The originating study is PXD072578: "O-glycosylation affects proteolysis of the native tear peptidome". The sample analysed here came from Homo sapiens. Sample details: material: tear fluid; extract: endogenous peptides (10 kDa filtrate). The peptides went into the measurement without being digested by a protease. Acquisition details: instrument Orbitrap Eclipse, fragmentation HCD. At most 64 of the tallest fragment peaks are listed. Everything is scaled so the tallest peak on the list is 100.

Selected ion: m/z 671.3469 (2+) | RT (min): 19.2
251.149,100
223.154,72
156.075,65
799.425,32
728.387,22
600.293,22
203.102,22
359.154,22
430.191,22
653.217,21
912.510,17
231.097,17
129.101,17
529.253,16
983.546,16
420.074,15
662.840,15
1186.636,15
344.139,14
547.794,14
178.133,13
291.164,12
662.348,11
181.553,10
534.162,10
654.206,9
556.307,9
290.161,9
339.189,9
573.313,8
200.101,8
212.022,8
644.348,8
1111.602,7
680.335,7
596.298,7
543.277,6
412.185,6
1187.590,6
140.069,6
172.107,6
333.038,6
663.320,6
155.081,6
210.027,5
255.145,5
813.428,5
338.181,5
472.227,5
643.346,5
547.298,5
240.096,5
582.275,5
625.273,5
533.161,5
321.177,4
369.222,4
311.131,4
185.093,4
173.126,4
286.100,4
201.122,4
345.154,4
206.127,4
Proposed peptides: {"TEQALAKAGKGMH": "99%"}
Precursor error: -5.8 ppm | Matched intensity: 45% | Bonds covered: 10 of 12 | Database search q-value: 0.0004 | Source protein: Extracellular glycoprotein lacritin (LACRT, Q9GZZ8) | Residues: 95-107 | Taxon: Homo sapiens | Neutral mass: 1340.679 Da | Stretches of unproven order: T1-E2, G11-M12
Assigned peaks:
156.075 y1
203.102 a2
231.097 b2
344.139 y3
359.154 b3
412.185 b4-H2O
430.191 b4
472.227 y4
529.253 y5
543.277 b5
547.794 y11-NH3 2+
556.307 y11 2+
596.298 b6-H2O
600.293 y6
662.348 p-H2O 2+
662.840 p-NH3 2+
728.387 y7
799.425 y8
912.510 y9
983.546 y10
1111.602 y11
1186.636 b12